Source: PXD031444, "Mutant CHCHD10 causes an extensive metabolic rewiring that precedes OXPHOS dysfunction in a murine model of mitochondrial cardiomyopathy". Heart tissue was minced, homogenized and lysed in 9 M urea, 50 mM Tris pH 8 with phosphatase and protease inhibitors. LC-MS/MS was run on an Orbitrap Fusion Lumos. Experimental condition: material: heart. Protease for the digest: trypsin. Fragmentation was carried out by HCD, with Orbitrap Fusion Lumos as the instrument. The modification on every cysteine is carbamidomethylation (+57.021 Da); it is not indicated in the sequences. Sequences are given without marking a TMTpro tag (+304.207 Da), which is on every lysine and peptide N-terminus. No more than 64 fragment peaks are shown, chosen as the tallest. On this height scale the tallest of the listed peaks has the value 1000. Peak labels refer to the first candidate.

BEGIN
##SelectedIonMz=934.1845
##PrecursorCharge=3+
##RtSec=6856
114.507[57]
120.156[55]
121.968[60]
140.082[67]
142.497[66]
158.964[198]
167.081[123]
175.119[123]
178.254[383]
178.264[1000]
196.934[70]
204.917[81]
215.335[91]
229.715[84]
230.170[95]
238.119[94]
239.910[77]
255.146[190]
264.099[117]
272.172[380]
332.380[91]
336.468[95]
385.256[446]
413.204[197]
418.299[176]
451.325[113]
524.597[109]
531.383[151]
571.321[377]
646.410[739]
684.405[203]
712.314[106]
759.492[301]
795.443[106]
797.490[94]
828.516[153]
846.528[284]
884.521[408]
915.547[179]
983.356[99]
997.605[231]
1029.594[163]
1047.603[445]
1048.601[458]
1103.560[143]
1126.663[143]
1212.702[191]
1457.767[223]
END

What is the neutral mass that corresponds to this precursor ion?
Take the m/z, subtract 1.00728, multiply what remains by 3, and you get 2799.532 Da.

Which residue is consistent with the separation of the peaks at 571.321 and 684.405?
gap=113.084; residue=leucine or isoleucine (L/I); residue mass=113.084

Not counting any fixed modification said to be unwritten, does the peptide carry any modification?
No, nothing to report.

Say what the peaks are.
175.119 y(1) +R; 272.172 y(2) +P; 385.256 y(3) +L; 571.321 y(5) +AD; 684.405 y(6) +I; 797.490 y(7) +L; 884.521 y(8) +S; 997.605 y(9) +L; 1212.702 y(11) +SQ; 418.299 b(1) +L; 531.383 b(2) +L; 646.410 b(3) +D; 759.492 b(4) +L; 846.528 b(5) +S; 1047.603 b(7) +SN; 255.146 y(2)-NH3; 828.516 b(5)-H2O; 915.547 b(6)-H2O; 1029.594 b(7)-H2O; 413.204 internal PSID; 1048.601 b(7) 13C

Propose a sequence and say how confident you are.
{"LLDLSSNPSIDESQLSLIADLPR": "confident, 99%"}

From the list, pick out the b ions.
b1, b2, b3, b4, b5 and b7.

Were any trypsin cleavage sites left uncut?
Zero missed sites.

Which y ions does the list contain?
y1, y2, y3, y5, y6, y7, y8, y9 and y11.

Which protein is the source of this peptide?
Tubulin-specific chaperone E (Tbce, Q8CIV8), residues 257 to 279.